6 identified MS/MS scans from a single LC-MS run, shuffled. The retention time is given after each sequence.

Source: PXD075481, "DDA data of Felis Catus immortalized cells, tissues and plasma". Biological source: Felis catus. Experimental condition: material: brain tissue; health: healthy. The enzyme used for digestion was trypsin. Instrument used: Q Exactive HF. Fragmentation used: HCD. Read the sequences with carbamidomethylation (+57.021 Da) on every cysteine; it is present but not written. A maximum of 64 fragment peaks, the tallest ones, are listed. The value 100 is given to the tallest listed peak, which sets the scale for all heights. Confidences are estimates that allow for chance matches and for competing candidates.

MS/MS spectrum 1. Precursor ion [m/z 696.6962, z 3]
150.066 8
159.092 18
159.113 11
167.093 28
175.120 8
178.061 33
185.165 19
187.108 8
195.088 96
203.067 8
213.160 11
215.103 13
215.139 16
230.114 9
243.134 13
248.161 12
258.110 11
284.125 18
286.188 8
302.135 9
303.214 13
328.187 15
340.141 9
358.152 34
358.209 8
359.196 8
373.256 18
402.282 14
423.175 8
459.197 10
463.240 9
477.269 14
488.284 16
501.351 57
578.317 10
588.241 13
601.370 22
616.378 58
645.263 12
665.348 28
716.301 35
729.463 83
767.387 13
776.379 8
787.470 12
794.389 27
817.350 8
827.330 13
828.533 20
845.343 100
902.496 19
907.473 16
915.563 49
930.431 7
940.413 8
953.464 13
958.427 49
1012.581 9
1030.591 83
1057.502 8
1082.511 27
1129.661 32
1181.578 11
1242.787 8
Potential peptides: {"LTGLHNMWEVLESTTQTK": "99%"}
Fragment matches: immonium W = 159.092, b2 = 215.139, y2 = 248.161, y3-H2O = 358.209, y3-NH3 = 359.196, y4 = 477.269, y5 = 578.317, y6 = 665.348, b7 = 767.387, y7-H2O = 776.379, y7 = 794.389, y8 = 907.473, b8 = 953.464, b9 = 1082.511, b10 = 1181.578
Another precursor seems to contribute: GHYTEGAELVDSVLDVVRK [z=3] - b2 = 195.088, y2 = 303.214, b3 = 358.152, y3 = 402.282, b4 = 459.197, y4 = 501.351, b5 = 588.241, y5 = 616.378, b6 = 645.263, b7 = 716.301, y6 = 729.463, y7 = 828.533, b8 = 845.343, y8 = 915.563, b9 = 958.427, y9 = 1030.591, b10 = 1057.502, y10 = 1129.661
Elution time: 106.6 minutes

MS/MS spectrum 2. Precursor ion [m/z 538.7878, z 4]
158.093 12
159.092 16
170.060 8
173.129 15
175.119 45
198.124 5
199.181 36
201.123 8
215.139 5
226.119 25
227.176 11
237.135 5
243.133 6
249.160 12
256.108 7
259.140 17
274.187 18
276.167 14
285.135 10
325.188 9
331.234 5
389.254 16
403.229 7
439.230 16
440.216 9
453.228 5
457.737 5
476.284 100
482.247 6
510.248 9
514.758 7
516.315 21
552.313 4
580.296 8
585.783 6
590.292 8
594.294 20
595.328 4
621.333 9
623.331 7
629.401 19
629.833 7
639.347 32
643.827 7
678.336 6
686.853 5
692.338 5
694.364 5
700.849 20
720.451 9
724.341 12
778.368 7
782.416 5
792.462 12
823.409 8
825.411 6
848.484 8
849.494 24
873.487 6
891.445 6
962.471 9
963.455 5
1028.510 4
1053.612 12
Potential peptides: {"WSVHIAMHPQVNIYSLTR": "99%"}
Fragment matches: y1-NH3 = 158.093, immonium W = 159.092, int. SL-CO = 173.129, y1 = 175.119, int. PQ-CO = 198.124, int. SL = 201.123, int. LT = 215.139, int. PQ = 226.119, int. VH = 237.135, b2-H2O = 256.108, y2-NH3 = 259.140, y2 = 276.167, int. PQV = 325.188, y3 = 389.254, int. PQVN = 439.230, int. HIAM = 453.228, y4 = 476.284, b4 = 510.248, int. PQVNI = 552.313, b10-NH3++ = 585.783, b10++ = 594.294, y5-H2O = 621.333, b5 = 623.331, y5 = 639.347, b11++ = 643.827, b12-NH3++ = 692.338, b6 = 694.364, b12++ = 700.849, b7 = 825.411, b8 = 962.471
Elution time: 90.4 minutes

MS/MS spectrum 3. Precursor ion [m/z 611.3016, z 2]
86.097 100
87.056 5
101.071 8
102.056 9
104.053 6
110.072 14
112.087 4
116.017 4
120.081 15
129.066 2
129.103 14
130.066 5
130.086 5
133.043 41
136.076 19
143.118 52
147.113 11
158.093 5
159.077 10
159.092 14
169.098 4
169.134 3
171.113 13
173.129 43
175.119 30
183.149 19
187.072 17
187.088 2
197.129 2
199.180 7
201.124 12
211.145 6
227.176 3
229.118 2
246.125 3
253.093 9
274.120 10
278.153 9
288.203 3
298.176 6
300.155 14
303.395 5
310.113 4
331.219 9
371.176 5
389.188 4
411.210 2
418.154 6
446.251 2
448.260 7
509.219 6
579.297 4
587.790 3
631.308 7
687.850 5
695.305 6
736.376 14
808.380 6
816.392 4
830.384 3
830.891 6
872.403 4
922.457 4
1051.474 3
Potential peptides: {"GIEDDLMGLMK": "99%"}
Fragment matches: immonium L/I = 86.097, immonium E = 102.056, immonium M = 104.053, y1-H2O = 129.103, y1-NH3 = 130.086, a2 = 143.118, y1 = 147.113, b2 = 171.113, y2 = 278.153, b3 = 300.155, y4 = 448.260, y5 = 579.297, y9 = 1051.474
Elution time: 108.2 minutes

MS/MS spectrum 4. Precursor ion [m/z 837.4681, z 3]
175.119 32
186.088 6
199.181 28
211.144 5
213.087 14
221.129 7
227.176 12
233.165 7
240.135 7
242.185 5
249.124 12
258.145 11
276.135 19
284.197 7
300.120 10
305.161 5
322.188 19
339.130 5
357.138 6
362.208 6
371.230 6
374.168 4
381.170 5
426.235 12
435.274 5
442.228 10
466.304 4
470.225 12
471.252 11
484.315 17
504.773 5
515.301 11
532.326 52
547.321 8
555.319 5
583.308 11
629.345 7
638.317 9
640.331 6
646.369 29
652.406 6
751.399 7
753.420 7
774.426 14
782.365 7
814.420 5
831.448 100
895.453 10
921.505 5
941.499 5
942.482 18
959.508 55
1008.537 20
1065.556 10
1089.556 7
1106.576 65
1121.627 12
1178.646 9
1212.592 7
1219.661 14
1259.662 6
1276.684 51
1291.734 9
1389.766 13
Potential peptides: {"IIKEPAPDSGLLGLFQGQNPLFR": "99%"}
Fragment matches: y1 = 175.119, int. QG = 186.088, a2 = 199.181, int. PL = 211.144, int. PD = 213.087, b2 = 227.176, int. KE-H2O = 240.135, int. IK = 242.185, int. KE = 258.145, int. FQ = 276.135, int. GLL = 284.197, int. PDS = 300.120, y2-NH3 = 305.161, y2 = 322.188, int. PDSG = 357.138, int. IKE = 371.230, int. KEPA = 426.235, y3 = 435.274, b4-H2O = 466.304, int. PDSGL = 470.225, b4 = 484.315, b10++ = 504.773, y4-NH3 = 515.301, y4 = 532.326, int. PDSGLL = 583.308, y5-NH3 = 629.345, y5 = 646.369, b6 = 652.406, y6 = 774.426, y7-NH3 = 814.420, y7 = 831.448, y8-NH3 = 942.482, y8 = 959.508, b10 = 1008.537, y9-NH3 = 1089.556, y9 = 1106.576, b11 = 1121.627, y10 = 1219.661, y11-NH3 = 1259.662, y11 = 1276.684, b13 = 1291.734, y12 = 1389.766
Elution time: 128.4 minutes

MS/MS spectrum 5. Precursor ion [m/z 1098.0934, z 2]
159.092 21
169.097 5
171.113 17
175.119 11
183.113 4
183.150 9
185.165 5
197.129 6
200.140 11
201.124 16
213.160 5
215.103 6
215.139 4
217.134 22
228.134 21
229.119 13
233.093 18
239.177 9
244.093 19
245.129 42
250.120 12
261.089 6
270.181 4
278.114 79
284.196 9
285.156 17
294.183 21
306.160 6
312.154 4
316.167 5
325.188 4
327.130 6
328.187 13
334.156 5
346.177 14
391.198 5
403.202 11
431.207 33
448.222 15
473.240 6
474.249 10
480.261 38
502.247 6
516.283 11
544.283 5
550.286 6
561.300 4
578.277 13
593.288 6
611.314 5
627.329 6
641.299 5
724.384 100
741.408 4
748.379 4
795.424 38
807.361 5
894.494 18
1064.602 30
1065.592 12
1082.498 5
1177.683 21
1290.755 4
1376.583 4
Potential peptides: {"YNIGLNETLLGIVAPFWFK": "99%"}
Fragment matches: immonium W = 159.092, int. AP = 169.097, int. IG = 171.113, int. IV-CO = 185.165, int. TL-H2O = 197.129, int. NI-CO = 200.140, int. IV = 213.160, int. TL = 215.139, int. PF-CO = 217.134, int. NI = 228.134, int. NE = 244.093, int. PF = 245.129, a2 = 250.120, b2-NH3 = 261.089, int. GIV = 270.181, b2 = 278.114, int. IGL = 284.196, int. NIG = 285.156, y2 = 294.183, int. FW-CO = 306.160, int. APF = 316.167, int. FW = 334.156, b3 = 391.198, int. PFW = 431.207, b4 = 448.222, y3 = 480.261, int. APFW = 502.247, b5-NH3 = 544.283, b5 = 561.300, int. PFWF = 578.277, y4 = 627.329, y5 = 724.384, y6 = 795.424, y7 = 894.494, y9 = 1064.602, y10 = 1177.683, y11 = 1290.755
Elution time: 188.0 minutes

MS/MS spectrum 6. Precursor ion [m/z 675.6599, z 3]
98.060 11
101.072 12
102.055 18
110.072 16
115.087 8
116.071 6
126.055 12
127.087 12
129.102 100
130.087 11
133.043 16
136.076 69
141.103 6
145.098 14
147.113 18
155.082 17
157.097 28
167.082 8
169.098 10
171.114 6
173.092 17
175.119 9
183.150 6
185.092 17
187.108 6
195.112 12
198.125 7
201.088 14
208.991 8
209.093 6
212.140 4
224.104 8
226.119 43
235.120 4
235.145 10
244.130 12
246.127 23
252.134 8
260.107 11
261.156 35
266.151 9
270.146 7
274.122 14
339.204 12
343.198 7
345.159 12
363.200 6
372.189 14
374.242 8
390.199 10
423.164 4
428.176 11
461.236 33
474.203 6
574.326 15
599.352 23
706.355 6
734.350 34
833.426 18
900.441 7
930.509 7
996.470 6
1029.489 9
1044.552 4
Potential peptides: {"KVDKNDEAEYVCIAENK": "99%"}
Fragment matches: immonium E = 102.055, y1-H2O = 129.102, y1-NH3 = 130.087, immonium C(cam) = 133.043, immonium Y = 136.076, y1 = 147.113, y2-NH3 = 244.130, y2 = 261.156, b3 = 343.198, int. CIA = 345.159, y3-H2O = 372.189, y3 = 390.199, y4 = 461.236, int. CIAE = 474.203, y5 = 574.326, y6 = 734.350, y7 = 833.426, b8 = 900.441, y8 = 996.470, b9 = 1029.489
Elution time: 44.3 minutes